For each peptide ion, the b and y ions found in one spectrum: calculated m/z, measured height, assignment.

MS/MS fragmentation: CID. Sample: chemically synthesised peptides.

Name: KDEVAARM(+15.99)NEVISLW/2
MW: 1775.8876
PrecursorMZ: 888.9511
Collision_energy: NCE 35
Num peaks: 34
318.18 4 y(2)
373.17 2 b(3)
405.21 3 y(3)
459.23 1 b(8)^2+
472.24 2 b(4)
518.30 5 y(4)
543.28 3 b(5)
580.77 3 b(10)^2+
582.30 1 y(9)^2+
614.31 4 b(6)
617.37 2 y(5)
630.31 20 b(11)^2+
653.33 1 y(11)^2+
686.85 60 b(12)^2+
730.36 44 b(13)^2+
746.41 10 y(6)
767.39 1 y(13)^2+
770.42 7 b(7)
786.91 100 b(14)^2+
860.45 7 y(7)
917.45 3 b(8)
1007.49 1 y(8)
1031.49 3 b(9)
1160.54 8 b(10)
1163.59 4 y(9)
1234.62 3 y(10)
1259.60 19 b(11)
1305.66 4 y(11)
1372.69 14 b(12)
1404.73 2 y(12)
1459.72 1 b(13)
1533.77 5 y(13)
1572.81 1 b(14)
1648.80 2 y(14)

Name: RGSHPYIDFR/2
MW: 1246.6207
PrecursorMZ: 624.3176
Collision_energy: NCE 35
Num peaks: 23
175.12 1 y(1)
268.14 1 b(5)^2+
301.16 1 b(3)
322.19 70 y(2)
357.18 1 y(5)^2+
406.21 2 b(7)^2+
437.21 1 y(3)
438.22 3 b(4)
463.73 1 b(8)^2+
474.24 1 y(7)^2+
535.27 5 b(5)
537.26 1 b(9)^2+
546.27 1 y(9)^2+
550.30 1 y(4)
698.34 1 b(6)
713.36 1 y(5)
810.41 1 y(6)
811.42 2 b(7)
926.45 100 b(8)
947.47 1 y(7)
1034.51 1 y(8)
1073.52 2 b(9)
1091.53 1 y(9)

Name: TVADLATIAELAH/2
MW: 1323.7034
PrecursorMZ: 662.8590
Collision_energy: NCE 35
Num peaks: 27
201.12 6 b(2)
227.11 4 y(2)
272.16 3 b(3)
327.18 1 y(6)^2+
340.20 11 y(3)
387.19 9 b(4)
413.23 1 y(8)^2+
469.24 53 y(4)
500.27 20 b(5)
527.28 1 y(10)^2+
540.28 100 y(5)
562.80 9 y(11)^2+
571.31 25 b(6)
612.34 1 y(12)^2+
653.36 47 y(6)
672.36 4 b(7)
754.41 78 y(7)
785.44 23 b(8)
825.45 81 y(8)
856.48 23 b(9)
938.53 16 y(9)
985.52 7 b(10)
1053.56 17 y(10)
1098.60 4 b(11)
1124.59 75 y(11)
1169.64 4 b(12)
1223.66 1 y(12)

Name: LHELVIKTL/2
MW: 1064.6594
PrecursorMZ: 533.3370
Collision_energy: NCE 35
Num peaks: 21
233.15 30 y(2)
247.14 1 b(4)^2+
251.15 71 b(2)
287.20 1 y(5)^2+
353.22 1 b(6)^2+
361.24 30 y(3)
380.19 36 b(3)
408.27 4 y(7)^2+
417.27 7 b(7)^2+
467.79 100 b(8)^2+
474.33 23 y(4)
476.79 78 y(8)^2+
493.28 22 b(4)
573.40 20 y(5)
592.35 36 b(5)
686.48 29 y(6)
705.43 54 b(6)
815.52 82 y(7)
833.52 42 b(7)
934.57 6 b(8)
952.58 2 y(8)